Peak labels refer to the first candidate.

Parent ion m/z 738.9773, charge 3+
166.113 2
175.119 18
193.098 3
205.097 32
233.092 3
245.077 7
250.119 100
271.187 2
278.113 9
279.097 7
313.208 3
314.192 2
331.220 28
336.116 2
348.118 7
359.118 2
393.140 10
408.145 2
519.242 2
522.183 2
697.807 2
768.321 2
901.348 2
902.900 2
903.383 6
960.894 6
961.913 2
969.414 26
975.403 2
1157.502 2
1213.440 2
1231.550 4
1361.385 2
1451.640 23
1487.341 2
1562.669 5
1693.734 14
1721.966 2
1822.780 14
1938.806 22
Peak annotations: 166.11 [y2^2]; 175.12 [y1]; 245.08 [internal-DE]; 250.12 [a2]; 278.11 [b2]; 279.10 [internal-YD]; 313.21 [y2-H2O]; 314.19 [y2-NH3]; 331.22 [y2]; 359.12 [internal-DEN]; 393.14 [b3]; 519.24 [y8^2]; 522.18 [b4]; 697.81 [y11^2]; 902.90 [y15-H2O^2]; 903.38 [y15-NH3^2]; 960.89 [y16-NH3^2]; 969.41 [y16^2]; 1157.50 [y9-NH3]; 1231.55 [y10]; 1451.64 [y12]; 1562.67 [y13-NH3]; 1693.73 [y14]; 1822.78 [y15]
Assignment: (+57.02)-GYDENQGYGHNQGYEDRR
P(correct): 0.70

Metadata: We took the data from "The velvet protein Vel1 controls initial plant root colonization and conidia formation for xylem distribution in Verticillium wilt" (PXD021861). Derived from Verticillium dahliae JR2. Sample conditions: strain: JR2; material: mycelium; medium: potato dextrose medium; time: 72 h growth; extract: GFP-Trap affinity pull-down. The peptides result from digestion with trypsin. Mass spectrometer used: Q Exactive HF. Where isotope peaks gave a fragment's charge, it was converted to its singly charged m/z.